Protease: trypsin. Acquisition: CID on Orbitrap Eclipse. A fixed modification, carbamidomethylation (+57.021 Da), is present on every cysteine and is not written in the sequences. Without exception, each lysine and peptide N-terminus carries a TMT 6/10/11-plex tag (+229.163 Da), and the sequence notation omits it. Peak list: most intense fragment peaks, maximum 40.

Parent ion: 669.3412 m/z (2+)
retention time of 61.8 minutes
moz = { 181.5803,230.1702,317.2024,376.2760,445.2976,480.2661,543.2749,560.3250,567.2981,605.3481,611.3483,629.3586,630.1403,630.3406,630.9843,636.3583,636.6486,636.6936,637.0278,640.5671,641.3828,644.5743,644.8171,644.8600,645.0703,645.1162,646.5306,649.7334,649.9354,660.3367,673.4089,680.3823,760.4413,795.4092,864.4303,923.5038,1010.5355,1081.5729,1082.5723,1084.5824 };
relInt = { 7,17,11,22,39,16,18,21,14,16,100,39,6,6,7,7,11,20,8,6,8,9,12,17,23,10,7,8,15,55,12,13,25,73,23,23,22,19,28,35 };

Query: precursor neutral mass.
The value is 1336.668 Da, the product of (m/z − 1.00728) and 2.

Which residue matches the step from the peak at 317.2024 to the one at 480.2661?
They sit 163.0637 apart, and that matches tyrosine (Y) (residue mass 163.0633).

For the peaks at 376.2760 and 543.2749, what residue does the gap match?
Here the gap is 166.9989, a match for serine (S) with phosphorylation with its residue mass of 166.9984.

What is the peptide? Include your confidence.
SYSLDS(ph)K
Estimated confidence: 0.99
Other contenders: none close

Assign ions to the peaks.
whole tag 230.17, b1 317.20, y1 376.28, y2-H3PO4 445.30, b2 480.27, y2 543.27, y3-H3PO4 560.33, b3 567.30, p-H2O^2+ 660.34, y4-H3PO4 673.41, b4 680.38, y5-H3PO4 760.44, b5 795.41, b6-H3PO4 864.43, y6-H3PO4 923.50